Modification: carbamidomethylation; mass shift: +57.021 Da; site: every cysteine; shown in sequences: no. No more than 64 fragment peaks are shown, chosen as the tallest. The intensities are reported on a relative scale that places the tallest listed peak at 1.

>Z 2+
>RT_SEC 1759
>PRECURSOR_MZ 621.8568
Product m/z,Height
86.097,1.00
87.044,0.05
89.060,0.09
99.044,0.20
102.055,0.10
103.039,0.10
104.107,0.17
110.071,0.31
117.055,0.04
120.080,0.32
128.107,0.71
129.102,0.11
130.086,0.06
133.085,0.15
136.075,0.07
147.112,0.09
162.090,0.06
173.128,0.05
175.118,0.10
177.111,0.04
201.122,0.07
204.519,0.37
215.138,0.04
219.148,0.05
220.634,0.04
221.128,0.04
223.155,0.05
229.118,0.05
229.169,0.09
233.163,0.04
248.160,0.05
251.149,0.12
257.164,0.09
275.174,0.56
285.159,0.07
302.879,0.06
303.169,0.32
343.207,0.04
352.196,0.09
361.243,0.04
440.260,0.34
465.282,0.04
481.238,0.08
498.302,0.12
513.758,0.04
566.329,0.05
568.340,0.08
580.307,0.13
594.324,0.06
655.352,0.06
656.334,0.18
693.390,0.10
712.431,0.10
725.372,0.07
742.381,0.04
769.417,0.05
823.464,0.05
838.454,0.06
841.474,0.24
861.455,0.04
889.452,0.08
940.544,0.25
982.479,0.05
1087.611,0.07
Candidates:
  [Acetyl]-LFVETLHITK (prob. 0.80)
Marked peaks: 86.097 is imm. L/I, 102.055 is imm. E, 110.071 is imm. H, 120.080 is imm. F, 128.107 is a1, 129.102 is y1-H2O, 130.086 is y1-NH3, 147.112 is y1, 201.122 is int(VE-CO), 215.138 is int(TL), 223.155 is int(LH-CO), 229.118 is int(VE), 248.160 is y2, 251.149 is int(LH), 275.174 is a2, 285.159 is b2-H2O, 303.169 is b2, 352.196 is int(TLH), 361.243 is y3, 465.282 is int(TLHI), 481.238 is int(ETLH), 498.302 is y4, 712.431 is y6, 823.464 is y7-H2O, 841.474 is y7, 940.544 is y8, 1087.611 is y9

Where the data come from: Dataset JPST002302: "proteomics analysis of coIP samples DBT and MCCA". The material is from Mus musculus. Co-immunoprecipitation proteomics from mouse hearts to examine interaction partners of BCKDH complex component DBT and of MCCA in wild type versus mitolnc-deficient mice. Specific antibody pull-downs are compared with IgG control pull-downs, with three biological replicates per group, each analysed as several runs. Recorded for this sample: genotype: wild type; treatment: anti-MCCA antibody pull-down. enzyme=trypsin. Spectra were recorded on Q Exactive using HCD fragmentation.